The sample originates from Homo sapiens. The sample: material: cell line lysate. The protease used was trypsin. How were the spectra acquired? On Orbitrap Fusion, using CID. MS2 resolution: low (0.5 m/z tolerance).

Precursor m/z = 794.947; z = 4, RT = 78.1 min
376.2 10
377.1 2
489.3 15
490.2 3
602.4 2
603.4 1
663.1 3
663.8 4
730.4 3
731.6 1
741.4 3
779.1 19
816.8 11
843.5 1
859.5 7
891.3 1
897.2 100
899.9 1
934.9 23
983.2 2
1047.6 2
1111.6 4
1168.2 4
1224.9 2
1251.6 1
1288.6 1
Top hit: [+229.1629]-MEYEWK[+229.1629]PDEQGLQQILQLLK[+229.1629]
How sure: high
Next best: none close
Matched intensity: 17% | Protein's organism: Homo sapiens | Observed mass: 3175.759 Da | Order taken from the database: M1-E2, Y3-I15
Peak identities:
y2	489.3
y1	376.2
b2	490.2
y4	730.4
y3	602.4
y1 13C	377.1
y4 13C	731.6
y5	843.5
y3 13C	603.4